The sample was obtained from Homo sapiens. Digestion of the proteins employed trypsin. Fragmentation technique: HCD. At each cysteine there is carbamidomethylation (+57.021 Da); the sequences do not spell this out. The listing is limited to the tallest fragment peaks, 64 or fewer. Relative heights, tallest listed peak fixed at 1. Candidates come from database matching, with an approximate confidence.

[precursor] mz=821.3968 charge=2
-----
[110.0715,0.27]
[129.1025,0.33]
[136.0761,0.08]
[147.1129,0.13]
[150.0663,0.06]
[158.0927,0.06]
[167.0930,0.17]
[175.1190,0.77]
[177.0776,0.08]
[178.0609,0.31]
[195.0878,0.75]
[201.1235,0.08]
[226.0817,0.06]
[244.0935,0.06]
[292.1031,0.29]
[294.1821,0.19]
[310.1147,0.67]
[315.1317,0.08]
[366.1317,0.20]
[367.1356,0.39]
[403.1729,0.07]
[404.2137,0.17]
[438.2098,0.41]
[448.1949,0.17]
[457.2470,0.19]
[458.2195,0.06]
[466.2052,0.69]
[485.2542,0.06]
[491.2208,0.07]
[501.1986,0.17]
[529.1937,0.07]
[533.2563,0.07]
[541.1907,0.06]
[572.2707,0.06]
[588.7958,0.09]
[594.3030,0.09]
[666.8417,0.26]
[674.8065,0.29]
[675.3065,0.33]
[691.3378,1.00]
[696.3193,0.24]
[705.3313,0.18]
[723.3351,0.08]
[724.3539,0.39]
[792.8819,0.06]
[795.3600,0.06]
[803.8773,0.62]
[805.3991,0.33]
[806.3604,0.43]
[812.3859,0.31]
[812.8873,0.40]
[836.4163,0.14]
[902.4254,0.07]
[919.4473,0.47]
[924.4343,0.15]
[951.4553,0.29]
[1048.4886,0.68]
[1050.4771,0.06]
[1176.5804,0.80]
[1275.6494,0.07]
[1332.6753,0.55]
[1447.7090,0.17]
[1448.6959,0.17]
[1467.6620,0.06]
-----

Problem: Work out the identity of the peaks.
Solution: 175.1190 is y1 +R, 491.2208 is y4 +NSD, 691.3378 is y6 +SL, 806.3604 is y7 +D, 919.4473 is y8 +L, 1048.4886 is y9 +E, 1176.5804 is y10 +K, 588.7958 is y10++, 1275.6494 is y11 +V, 1332.6753 is y12 +G, 666.8417 is y12++, 1447.7090 is y13 +D, 724.3539 is y13++, 792.8819 is y14++ +H, 195.0878 is b2 +GH, 310.1147 is b3 +D, 367.1356 is b4 +G, 466.2052 is b5 +V, 594.3030 is b6 +K, 723.3351 is b7 +E, 836.4163 is b8 +L, 951.4553 is b9 +D, 1467.6620 is b14, 158.0927 is y1-NH3, 902.4254 is y8-NH3, 177.0776 is b2-H2O, 292.1031 is b3-H2O, 448.1949 is b5-H2O, 705.3313 is b7-H2O, 167.0930 is a2, 438.2098 is a5, 812.3859 is precursor-H2O++, 812.8873 is precursor-NH3++, 201.1235 is internal SL, 110.0715 is immonium H

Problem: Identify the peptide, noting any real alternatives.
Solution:
#1 GHDGVKELDSLNSDR | 99%

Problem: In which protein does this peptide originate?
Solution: D-beta-hydroxybutyrate dehydrogenase, mitochondrial (BDH1, Q02338), residues 92 to 106.

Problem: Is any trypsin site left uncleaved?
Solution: 1 altogether: after K6.

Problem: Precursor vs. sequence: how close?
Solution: The error is +2.2 ppm relative to the theoretical m/z of 821.3950.

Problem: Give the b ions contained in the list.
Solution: b2, b3, b4, b5, b6, b7, b8, b9 and b14.